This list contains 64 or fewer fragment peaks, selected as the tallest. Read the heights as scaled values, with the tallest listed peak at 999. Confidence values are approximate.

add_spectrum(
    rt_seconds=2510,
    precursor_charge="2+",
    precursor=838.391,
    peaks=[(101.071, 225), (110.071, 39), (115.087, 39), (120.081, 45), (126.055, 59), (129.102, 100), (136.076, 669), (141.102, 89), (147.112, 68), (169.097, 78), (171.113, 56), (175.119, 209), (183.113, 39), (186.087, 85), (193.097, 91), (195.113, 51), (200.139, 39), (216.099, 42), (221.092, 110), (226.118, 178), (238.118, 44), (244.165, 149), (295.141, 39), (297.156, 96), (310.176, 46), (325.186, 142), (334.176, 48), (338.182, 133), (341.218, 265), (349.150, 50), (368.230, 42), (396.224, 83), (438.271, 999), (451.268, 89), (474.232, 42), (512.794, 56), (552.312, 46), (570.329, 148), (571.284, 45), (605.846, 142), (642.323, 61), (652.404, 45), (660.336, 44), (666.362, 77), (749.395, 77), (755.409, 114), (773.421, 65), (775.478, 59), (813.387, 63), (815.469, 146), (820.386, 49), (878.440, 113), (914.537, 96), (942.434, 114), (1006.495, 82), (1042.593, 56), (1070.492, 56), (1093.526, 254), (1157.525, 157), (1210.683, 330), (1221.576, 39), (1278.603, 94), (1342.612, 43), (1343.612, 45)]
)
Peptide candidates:
#1 LGYGQSQEM[Oxidation]NTLYR, probability 0.99
PTMs: oxidation on M9; Chemical formula: C71H110N20O25S; Monoisotopic mass: 1674.7672 Da; Order not shown by the fragments: L1-G2, G4-Q5
Ions assigned: 101.071 is immonium Q, 136.076 is immonium Y, 171.113 is b(2), 175.119 is y(1), 334.176 is b(3), 338.182 is y(2), 349.150 is internal-YGQ, 451.268 is y(3), 552.312 is y(4), 666.362 is y(5), 749.395 is y(6)-CH4SO, 813.387 is y(6), 878.440 is y(7)-CH4SO, 942.434 is y(7), 1006.495 is y(8)-CH4SO, 1070.492 is y(8), 1093.526 is y(9)-CH4SO, 1157.525 is y(9), 1278.603 is y(11)-CH4SO, 1342.612 is y(11), 1343.612 is y(11) M+1

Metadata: Sample organism: Drosophila melanogaster. enzyme=trypsin. Spectra were recorded on Q Exactive using HCD fragmentation.